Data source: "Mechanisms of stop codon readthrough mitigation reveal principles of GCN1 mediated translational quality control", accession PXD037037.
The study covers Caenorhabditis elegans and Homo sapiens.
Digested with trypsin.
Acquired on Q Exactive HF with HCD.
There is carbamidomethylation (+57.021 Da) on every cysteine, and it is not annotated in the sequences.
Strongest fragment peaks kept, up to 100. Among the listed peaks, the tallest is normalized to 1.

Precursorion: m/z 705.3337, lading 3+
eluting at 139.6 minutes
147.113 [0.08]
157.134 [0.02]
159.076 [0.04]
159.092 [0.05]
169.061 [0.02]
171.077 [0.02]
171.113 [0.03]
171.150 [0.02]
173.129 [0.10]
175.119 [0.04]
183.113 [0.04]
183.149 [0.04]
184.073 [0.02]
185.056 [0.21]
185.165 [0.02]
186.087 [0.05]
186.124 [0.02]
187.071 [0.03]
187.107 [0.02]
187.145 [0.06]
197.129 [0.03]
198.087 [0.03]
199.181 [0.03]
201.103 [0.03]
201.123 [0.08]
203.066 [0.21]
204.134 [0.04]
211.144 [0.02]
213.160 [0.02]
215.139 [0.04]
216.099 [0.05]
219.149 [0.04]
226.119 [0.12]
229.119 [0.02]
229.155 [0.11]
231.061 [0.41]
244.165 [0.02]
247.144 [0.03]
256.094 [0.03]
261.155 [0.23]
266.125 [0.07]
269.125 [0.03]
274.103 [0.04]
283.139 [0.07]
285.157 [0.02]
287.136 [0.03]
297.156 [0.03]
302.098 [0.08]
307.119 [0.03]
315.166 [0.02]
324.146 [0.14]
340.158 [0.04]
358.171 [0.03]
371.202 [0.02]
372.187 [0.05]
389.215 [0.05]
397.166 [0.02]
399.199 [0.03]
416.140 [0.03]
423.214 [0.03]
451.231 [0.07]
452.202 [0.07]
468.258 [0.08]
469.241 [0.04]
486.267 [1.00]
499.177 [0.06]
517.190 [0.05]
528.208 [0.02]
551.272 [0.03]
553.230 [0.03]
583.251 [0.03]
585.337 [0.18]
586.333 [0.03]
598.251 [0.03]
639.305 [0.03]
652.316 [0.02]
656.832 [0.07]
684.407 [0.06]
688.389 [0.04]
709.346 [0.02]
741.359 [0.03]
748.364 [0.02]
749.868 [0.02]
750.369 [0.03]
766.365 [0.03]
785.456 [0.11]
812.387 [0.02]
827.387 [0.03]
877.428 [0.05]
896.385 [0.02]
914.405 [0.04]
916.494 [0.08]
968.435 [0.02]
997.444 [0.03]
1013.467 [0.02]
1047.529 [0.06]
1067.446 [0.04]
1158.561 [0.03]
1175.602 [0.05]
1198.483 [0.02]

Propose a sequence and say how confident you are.
DDANTVWHQMMTVVPQGGK
How sure: 99%
Lower-ranked matches: -

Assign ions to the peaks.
[(486.267, "y5"), (231.061, "b2"), (261.155, "y3"), (203.066, "a2"), (585.337, "y6"), (324.146, "internal WH"), (226.119, "internal PQ"), (785.456, "y8"), (173.129, "internal TV-CO"), (147.113, "y1"), (201.123, "internal TV"), (302.098, "b3"), (916.494, "y9"), (656.832, "y12^2"), (266.125, "internal HQ"), (452.202, "internal WHQ"), (283.139, "internal PQG"), (684.407, "y7"), (499.177, "b5-H2O"), (1047.529, "y10"), (159.092, "imm(W)"), (389.215, "y4"), (216.099, "internal NT"), (1175.602, "y11"), (517.190, "b5"), (186.087, "internal AN"), (372.187, "y4-NH3"), (469.241, "y5-NH3"), (1067.446, "b9"), (274.103, "a3"), (159.076, "internal DA-CO"), (204.134, "y2"), (183.113, "internal TV-H2O"), (198.087, "internal NT-H2O"), (287.136, "internal ANT"), (197.129, "internal VP"), (297.156, "internal NTV-H2O"), (1158.561, "y11-NH3"), (598.251, "b6-H2O"), (741.359, "y13-NH3^2"), (269.125, "internal ANT-H2O"), (423.214, "internal VWH"), (187.071, "internal DA"), (416.140, "b4"), (750.369, "y13^2 iso1"), (551.272, "internal VWHQ"), (371.202, "y4-H2O"), (749.868, "y13^2"), (315.166, "internal NTV"), (1198.483, "b10"), (186.124, "y2-H2O"), (187.107, "y2-NH3"), (528.208, "internal HQMM"), (397.166, "internal HQM")]